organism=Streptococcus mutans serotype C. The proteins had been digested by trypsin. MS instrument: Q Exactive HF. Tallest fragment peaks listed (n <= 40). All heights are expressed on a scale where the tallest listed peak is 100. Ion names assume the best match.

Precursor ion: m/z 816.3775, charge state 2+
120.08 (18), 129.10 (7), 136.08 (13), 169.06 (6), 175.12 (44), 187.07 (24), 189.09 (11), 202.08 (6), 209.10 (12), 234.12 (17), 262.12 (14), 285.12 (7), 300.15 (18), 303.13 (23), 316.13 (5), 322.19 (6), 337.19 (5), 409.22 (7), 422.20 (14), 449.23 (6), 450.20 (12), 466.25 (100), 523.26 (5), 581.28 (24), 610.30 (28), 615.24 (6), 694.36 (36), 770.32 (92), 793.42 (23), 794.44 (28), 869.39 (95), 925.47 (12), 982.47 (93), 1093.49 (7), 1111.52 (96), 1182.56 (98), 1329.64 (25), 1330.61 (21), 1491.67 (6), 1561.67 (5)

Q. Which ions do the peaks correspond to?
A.
1182.56 y10
1111.52 y9
869.39 y7
982.47 y8
770.32 y6
175.12 y1
610.30 y5
1329.64 y11
303.13 b3
120.08 imm(F)
234.12 int NF-CO
262.12 int NF
422.20 a4
450.20 b4
189.09 b2
285.12 b3-H2O
409.22 y3
202.08 int SN
322.19 y2
523.26 y4

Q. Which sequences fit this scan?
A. TSNFAELVC(cam)SNSFR
Assignment confidence: 0.99

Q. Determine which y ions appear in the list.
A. y1, y2, y3, y4, y5, y6, y7, y8, y9, y10 and y11.

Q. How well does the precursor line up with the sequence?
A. The calculated m/z is 816.3778, so the error is -0.3 ppm.

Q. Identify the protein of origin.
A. Methylenetetrahydrofolate--tRNA-(uracil-5-)-methyltransferase TrmFO (trmFO, P05428), residues 45 to 58.

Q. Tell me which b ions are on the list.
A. b2, b3 and b4.